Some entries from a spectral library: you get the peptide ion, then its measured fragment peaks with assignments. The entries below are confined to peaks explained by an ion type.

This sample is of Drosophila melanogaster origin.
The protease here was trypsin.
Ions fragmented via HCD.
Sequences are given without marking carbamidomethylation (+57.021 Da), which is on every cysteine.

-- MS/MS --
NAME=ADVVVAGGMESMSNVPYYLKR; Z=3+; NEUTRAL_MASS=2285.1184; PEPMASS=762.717
Mass,Rel. Int. %,Ion
104.054,14,M immonium
136.076,27,Y immonium
159.077,7,a2
175.120,27,y1
186.088,11,int. AGG
187.072,11,b2
228.136,7,int. VAG
258.146,17,a3
286.141,86,b3
303.215,9,y2
314.173,11,int. DVV
357.215,14,a4
385.210,36,b4
839.483,100,y6
866.424,7,y15²⁺
901.932,11,y16²⁺
938.548,9,y7
1052.596,18,y8
1139.625,40,y9
1357.693,18,y11
Confidence in the match: near certain, 99%

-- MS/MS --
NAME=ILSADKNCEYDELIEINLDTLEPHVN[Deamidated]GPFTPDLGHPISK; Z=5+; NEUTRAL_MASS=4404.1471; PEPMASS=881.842
Mass,Rel. Int. %,Ion
102.056,10,E immonium
129.103,11,y1-H2O
136.076,24,Y immonium
183.114,12,int. LS-H2O
197.129,15,int. TL-H2O
199.181,100,a2
200.140,42,int. IN-CO
201.124,10,int. LS
215.140,54,int. TL
225.124,11,int. EL-H2O
227.176,66,b2
228.135,48,int. IN
234.146,15,y2
235.120,19,int. PH
243.135,62,int. EL
245.078,18,int. DE
314.209,10,b3
339.168,29,int. EIN-H2O
356.219,17,int. ELI
357.178,21,int. EIN
358.161,14,int. DEL
408.142,13,int. EYD
444.283,63,y4
449.215,17,int. PHVN[Deamidated]
470.262,14,int. IEIN
482.268,48,y9²⁺
520.253,10,int. PDLGH
638.365,20,y6
655.294,24,b11²⁺
710.807,10,b12-H2O²⁺
711.307,16,b12-NH3²⁺
719.814,56,b12²⁺
751.449,31,y7
776.356,29,b13²⁺
898.471,10,y17-H2O²⁺
907.475,60,y17²⁺
962.989,10,y18-H2O²⁺
963.532,89,y9
971.992,12,y18²⁺
1028.533,11,y19²⁺
1029.032,17,y19²⁺ iso1
1031.487,22,b9
1079.058,29,y20²⁺
1127.564,12,y21-H2O²⁺
1136.571,52,y21²⁺
1193.114,22,y22²⁺
1250.136,21,y23²⁺
1250.635,36,y23²⁺ iso1
1308.690,12,y12
1365.722,30,y13
1438.620,20,b12
1480.754,16,y14
Confidence in the match: near certain, 98%

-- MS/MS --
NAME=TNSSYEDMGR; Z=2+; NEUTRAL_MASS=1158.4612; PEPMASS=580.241
Mass,Rel. Int. %,Ion
112.088,2,R-NH3 immonium
136.076,15,Y immonium
158.093,3,y1-NH3
175.120,16,y1
188.104,8,a2
198.088,4,b2-H2O
199.072,17,b2-NH3
202.083,5,int. NS
215.115,3,y2-NH3
216.099,56,b2
232.142,12,y2
285.121,5,b3-H2O
286.104,5,b3-NH3
293.114,3,int. YE
303.132,10,b3
346.157,3,y3-NH3
363.182,50,y3
372.154,5,b4-H2O
373.137,4,b4-NH3
408.143,4,int. YED
478.209,28,y4
589.242,6,y5-H2O
607.253,54,y5
770.317,65,y6
857.349,52,y7
926.370,10,y8-H2O
927.360,3,y8-NH3
944.382,100,y8
1041.396,3,y9-NH3
1058.424,6,y9
Confidence in the match: near certain, 99%

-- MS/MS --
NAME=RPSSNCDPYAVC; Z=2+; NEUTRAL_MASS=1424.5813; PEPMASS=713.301
Mass,Rel. Int. %,Ion
133.044,13,C(cam) immonium
136.076,13,Y immonium
143.118,2,int. AV-CO
171.114,2,int. AV
179.049,100,y1
185.092,2,int. PS
233.130,10,int. PY-CO
254.162,4,b2
261.124,4,int. PY
278.118,38,y2
332.161,6,int. PYA
349.154,4,y3
409.167,4,b7²⁺
431.229,1,int. PYAV
457.694,10,b8²⁺
539.228,6,b9²⁺
542.268,1,b5
566.230,2,b10-NH3²⁺
574.744,8,b10²⁺
609.272,2,y5
661.227,2,int. PSSNCD
702.300,3,b6
799.318,5,b7-H2O
817.329,68,b7
914.383,8,b8
1049.451,8,a9
1077.447,17,b9
1120.488,15,a10
1131.459,2,b10-NH3
1148.484,46,b10
1219.557,14,a11
1247.552,17,b11
Confidence in the match: near certain, 99%